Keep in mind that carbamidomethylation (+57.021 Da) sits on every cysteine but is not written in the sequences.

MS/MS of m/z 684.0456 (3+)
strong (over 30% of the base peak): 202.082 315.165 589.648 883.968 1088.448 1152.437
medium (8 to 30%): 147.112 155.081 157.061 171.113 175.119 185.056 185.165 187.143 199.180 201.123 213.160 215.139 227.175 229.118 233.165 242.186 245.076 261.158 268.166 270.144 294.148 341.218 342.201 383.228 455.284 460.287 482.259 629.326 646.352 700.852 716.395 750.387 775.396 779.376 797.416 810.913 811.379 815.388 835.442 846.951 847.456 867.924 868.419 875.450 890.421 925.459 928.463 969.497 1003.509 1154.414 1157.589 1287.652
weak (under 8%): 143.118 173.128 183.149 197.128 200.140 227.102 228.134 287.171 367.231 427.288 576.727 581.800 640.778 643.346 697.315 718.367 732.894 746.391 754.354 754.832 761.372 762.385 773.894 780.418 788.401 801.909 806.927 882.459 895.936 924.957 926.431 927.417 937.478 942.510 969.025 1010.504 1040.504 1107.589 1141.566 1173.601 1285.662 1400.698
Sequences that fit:
- IGIPGLVDKFQKEYESVK (0.99)
PTMs: none; Elemental formula: C95H152N22O28; Calculated mass: 2049.1146 Da; Error: +0.2 ppm; Share of listed intensity explained: 23%; Cleavages seen: 13 of 17; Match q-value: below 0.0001; Stretches of unproven order: E13-V17
Peak labels: y(15)^2+ (883.968), y(15)^3+ (589.648), y(14)^2+ (835.442), y(17)^3+ (646.352), y(1) (147.112), b(2) (171.113), y(9) (1157.589), y(12)^2+ (750.387), y(15)-NH3^2+ (875.450), y(11)^2+ (700.852), y(17)^2+ (969.025), y(13)^2+ (806.927), y(11) (1400.698), y(7) (882.459), y(10)^2+ (643.346), a(2) (143.118), y(8) (1010.504), y(6) (754.354), y(10) (1285.662)

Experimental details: The origin of the sample is Nasonia vitripennis. Proteolysis: trypsin. Spectra were acquired on Q Exactive HF.